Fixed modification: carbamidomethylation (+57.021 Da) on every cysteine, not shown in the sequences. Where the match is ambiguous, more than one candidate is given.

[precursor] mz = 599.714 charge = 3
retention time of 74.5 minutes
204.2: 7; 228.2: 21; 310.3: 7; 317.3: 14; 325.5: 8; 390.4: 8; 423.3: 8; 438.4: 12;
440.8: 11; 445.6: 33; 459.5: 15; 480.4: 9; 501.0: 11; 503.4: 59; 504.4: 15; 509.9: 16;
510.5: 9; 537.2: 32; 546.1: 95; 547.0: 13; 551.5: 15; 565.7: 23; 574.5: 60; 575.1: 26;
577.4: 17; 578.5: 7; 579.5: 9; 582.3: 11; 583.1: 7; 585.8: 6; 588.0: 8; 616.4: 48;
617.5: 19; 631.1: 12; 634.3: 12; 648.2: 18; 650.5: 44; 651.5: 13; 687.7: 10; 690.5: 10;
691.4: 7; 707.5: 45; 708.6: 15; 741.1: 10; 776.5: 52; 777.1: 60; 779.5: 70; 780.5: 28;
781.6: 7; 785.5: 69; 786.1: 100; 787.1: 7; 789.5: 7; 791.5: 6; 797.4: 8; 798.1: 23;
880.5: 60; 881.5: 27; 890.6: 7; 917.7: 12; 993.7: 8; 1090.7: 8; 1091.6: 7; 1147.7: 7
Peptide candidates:
#1 VKPVLLGPLTYLWLGK (confidence 0.75)
#2 VKPVLIGPLTYLWLGK (confidence 0.20)
These differ only by I and L, which have the same mass.
Observed mass: 1796.120 Da
Peak identities, taking the likeliest candidate:
204.2: 7 y2; 228.2: 21 b2; 310.3: 7 n/a; 317.3: 14 y3; 325.5: 8 n/a; 390.4: 8 y6²⁺; 423.3: 8 n/a; 438.4: 12 n/a;
440.8: 11 y7²⁺; 445.6: 33 n/a; 459.5: 15 b9²⁺; 480.4: 9 n/a; 501.0: 11 b10-H2O²⁺; 503.4: 59 y4; 504.4: 15 y4 M+1; 509.9: 16 b10²⁺;
510.5: 9 n/a; 537.2: 32 n/a; 546.1: 95 y9²⁺; 547.0: 13 n/a; 551.5: 15 n/a; 565.7: 23 n/a; 574.5: 60 y10²⁺; 575.1: 26 n/a;
577.4: 17 n/a; 578.5: 7 n/a; 579.5: 9 n/a; 582.3: 11 n/a; 583.1: 7 n/a; 585.8: 6 n/a; 588.0: 8 n/a; 616.4: 48 y5;
617.5: 19 y5 M+1; 631.1: 12 y11²⁺; 634.3: 12 n/a; 648.2: 18 b12²⁺; 650.5: 44 b6; 651.5: 13 b6 M+1; 687.7: 10 y12²⁺; 690.5: 10 b7-NH3;
691.4: 7 n/a; 707.5: 45 b7; 708.6: 15 b7 M+1; 741.1: 10 b13²⁺; 776.5: 52 n/a; 777.1: 60 n/a; 779.5: 70 y6; 780.5: 28 y6 M+1;
781.6: 7 n/a; 785.5: 69 y14²⁺; 786.1: 100 n/a; 787.1: 7 n/a; 789.5: 7 n/a; 791.5: 6 n/a; 797.4: 8 b14²⁺; 798.1: 23 n/a;
880.5: 60 y7; 881.5: 27 y7 M+1; 890.6: 7 n/a; 917.7: 12 b9; 993.7: 8 y8; 1090.7: 8 y9; 1091.6: 7 y9 M+1; 1147.7: 7 y10

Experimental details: The sample: organism: Azotobacter chroococcum; strain: NCIMB 8003; material: cells. Cleavage enzyme: trypsin. How were the spectra acquired? On Orbitrap Fusion, using CID. Fragment m/z values are accurate only to about 0.5.